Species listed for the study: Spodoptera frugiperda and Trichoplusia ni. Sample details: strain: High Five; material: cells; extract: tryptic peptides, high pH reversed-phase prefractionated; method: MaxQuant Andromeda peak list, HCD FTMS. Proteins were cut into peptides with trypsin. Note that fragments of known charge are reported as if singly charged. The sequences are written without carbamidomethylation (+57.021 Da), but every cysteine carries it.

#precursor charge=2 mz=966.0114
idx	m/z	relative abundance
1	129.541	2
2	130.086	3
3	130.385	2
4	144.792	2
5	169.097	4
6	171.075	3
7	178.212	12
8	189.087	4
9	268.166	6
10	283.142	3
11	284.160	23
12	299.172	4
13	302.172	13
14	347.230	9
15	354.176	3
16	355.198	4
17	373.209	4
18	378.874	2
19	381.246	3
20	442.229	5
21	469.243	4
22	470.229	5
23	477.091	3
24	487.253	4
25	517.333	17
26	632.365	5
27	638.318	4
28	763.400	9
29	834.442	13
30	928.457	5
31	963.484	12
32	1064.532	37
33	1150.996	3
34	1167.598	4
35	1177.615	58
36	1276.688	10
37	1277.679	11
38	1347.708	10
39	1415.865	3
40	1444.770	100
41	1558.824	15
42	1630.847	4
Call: TSIANPAVLTEAMDGLSIK (0.99)
Elemental formula: C83H143N21O29S
Intensity explained: 84%
Protein match: Trafficking protein particle complex subunit 12 (LOC113494391, A0A7E5VJN8)
Residues: 111-129
Organism: Trichoplusia ni
Neutral mass: 1930.008 Da
Residues the ladder does not order: T1-S2, P6-A7, G15-L16, S17-K19
Labelled peaks: y14 (1444.770) | y11 (1177.615) | y10 (1064.532) | b3-H2O (284.160) | y5 (517.333) | y15 (1558.824) | y8 (834.442) | b3 (302.172) | y9 (963.484) | y12 (1276.688) | y7 (763.400) | y3 (347.230) | internal PAV (268.166) | b5-NH3 (470.229) | y6 (632.365) | b4 (373.209) | b7-NH3 (638.318) | b5-H2O (469.243) | internal IAN (299.172) | internal PA (169.097) | b2 (189.087) | b4-H2O (355.198) | b5 (487.253) | internal ANPA (354.176) | internal ANP (283.142) | y1-NH3 (130.086) | b2-H2O (171.075)